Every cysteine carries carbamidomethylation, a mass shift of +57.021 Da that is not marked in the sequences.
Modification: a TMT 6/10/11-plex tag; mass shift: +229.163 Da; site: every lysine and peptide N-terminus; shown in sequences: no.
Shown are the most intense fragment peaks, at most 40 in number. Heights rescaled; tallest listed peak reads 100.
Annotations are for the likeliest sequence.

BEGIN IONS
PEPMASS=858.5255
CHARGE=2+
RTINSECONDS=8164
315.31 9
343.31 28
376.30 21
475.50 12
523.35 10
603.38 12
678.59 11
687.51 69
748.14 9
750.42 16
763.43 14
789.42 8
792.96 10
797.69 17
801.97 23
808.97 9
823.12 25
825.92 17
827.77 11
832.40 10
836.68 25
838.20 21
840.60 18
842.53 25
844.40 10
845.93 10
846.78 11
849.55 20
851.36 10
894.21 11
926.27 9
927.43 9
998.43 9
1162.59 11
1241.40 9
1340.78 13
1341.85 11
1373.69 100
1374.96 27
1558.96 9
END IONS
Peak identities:
- 376.30: y1 +K
- 475.50: y2 +V
- 603.38: y3 +Q
- 750.42: y4 +F
- 851.36: y5 +T
- 1162.59: y8 +PTL
- 1373.69: y11 +PGG
- 687.51: y11^2
- 343.31: b1 +L
- 1340.78: b11
- 678.59: y11-18^2
- 315.31: a1
- 849.55: precursor-18^2
- 1341.85: b11 13C
Putative peptide: LPGGPTLTFQVK
How sure: high
Elemental formula: C75[13C]8H136N16[15N]2O20
Calculated monoisotopic mass: 1715.0387 Da
Share of listed intensity explained: 49%
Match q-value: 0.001
Species: Homo sapiens

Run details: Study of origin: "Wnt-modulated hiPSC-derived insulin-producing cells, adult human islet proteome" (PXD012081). The sample is from Homo sapiens. Protein cleavage by trypsin. Spectra were recorded on Orbitrap Fusion using CID fragmentation. Fragment tolerance: 0.5 m/z.